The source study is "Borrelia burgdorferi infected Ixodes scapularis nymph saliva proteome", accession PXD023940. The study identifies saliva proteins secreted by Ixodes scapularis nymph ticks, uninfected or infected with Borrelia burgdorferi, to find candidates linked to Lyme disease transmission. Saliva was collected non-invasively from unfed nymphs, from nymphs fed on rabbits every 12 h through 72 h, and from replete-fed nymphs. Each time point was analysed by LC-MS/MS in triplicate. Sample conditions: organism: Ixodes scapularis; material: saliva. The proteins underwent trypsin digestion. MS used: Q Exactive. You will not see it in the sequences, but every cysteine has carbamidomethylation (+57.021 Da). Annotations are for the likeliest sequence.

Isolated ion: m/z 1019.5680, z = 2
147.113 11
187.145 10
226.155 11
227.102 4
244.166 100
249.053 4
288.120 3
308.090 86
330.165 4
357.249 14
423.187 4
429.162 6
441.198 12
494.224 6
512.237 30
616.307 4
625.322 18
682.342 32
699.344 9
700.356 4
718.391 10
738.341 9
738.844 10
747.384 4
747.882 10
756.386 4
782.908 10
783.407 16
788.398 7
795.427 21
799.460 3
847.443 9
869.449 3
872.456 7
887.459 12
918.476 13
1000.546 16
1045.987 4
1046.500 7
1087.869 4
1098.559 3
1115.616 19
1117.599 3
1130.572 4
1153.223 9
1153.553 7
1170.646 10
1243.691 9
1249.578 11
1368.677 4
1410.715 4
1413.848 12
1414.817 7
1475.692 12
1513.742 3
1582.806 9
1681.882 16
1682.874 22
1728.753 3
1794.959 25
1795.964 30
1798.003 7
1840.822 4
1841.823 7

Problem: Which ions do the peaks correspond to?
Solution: 147.113 (y1 +K); 244.166 (y2 +P); 357.249 (y3 +I); 1115.616 (y10); 1243.691 (y11 +K); 799.460 (y15²⁺); 441.198 (b4); 512.237 (b5 +A); 625.322 (b6 +L); 682.342 (b7 +G); 795.427 (b8 +I); 1410.715 (b13); 756.386 (b14²⁺ +T); 1582.806 (b15 +A); 1681.882 (b16 +V); 1794.959 (b17 +I); 226.155 (y2-H2O); 1000.546 (y9-H2O); 1795.964 (y17-H2O); 423.187 (b4-H2O); 494.224 (b5-H2O); 1117.599 (b11-NH3); 747.384 (b14-H2O²⁺); 747.882 (b14-NH3²⁺); 782.908 (b15-H2O²⁺); 783.407 (b15-NH3²⁺); 288.120 (int SEA); 330.165 (int LSE); 1682.874 (b16+i)

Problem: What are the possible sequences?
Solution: [-17.0265]-QLSEALGIKPNFETAVIPK
Confidence in the match: 99%
Other possibilities: none

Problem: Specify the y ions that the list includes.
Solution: y1, y2, y3, y10, y11 and y15.

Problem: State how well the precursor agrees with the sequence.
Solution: Calc. m/z 1019.5646, error +3.3 ppm.

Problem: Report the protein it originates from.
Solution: phosphoglycerate mutase (2,3-diphosphoglycerate-independent) (8034180, B7Q0R0, Ixodes scapularis), residues 267 to 285.

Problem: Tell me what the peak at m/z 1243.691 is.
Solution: The signal at m/z 1243.691 corresponds to y11, namely the last 11 residues (KPNFETAVIPK), charge 1+.